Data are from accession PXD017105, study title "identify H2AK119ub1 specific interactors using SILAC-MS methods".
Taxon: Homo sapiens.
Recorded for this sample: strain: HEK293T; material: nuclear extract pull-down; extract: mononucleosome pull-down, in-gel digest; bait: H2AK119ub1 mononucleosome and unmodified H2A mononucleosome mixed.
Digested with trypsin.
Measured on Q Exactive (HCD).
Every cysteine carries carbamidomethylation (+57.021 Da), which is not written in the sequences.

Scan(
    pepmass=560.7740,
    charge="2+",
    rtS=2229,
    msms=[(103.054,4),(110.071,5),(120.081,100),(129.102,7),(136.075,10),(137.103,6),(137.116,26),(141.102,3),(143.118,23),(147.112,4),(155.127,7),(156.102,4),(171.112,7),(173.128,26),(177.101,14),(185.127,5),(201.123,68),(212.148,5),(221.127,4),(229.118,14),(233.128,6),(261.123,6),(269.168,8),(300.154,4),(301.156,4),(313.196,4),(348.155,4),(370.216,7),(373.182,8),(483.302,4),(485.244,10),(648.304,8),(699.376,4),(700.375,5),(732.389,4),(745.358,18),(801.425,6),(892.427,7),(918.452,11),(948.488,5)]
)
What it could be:
* DIFPYSENK[Label:13C(6)15N(2)] - 99%
PTMs: a heavy SILAC label on K9
Molecular formula: C45[13C]6H73N9[15N]2O17
Monoisotopic mass: 1119.5328 Da
Bonds covered: 6 of 8
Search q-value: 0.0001
From protein: PC4 and SFRS1-interacting protein (PSIP1, O75475)
Location: 57-65
Protein's organism: Homo sapiens
Measured neutral mass: 1119.533 Da
Stretches of unproven order: D1-I2, S6-E7
Explained peaks: 155.127 y1 | 269.168 y2 | 485.244 y4 | 648.304 y5 | 745.358 y6 | 373.182 y6²⁺ | 892.427 y7 | 229.118 b2 | 137.116 y1-H2O | 201.123 a2 | 233.128 internal-PY-CO | 261.123 internal-PY | 348.155 internal-PYS | 120.081 Imm-F | 136.075 Imm-Y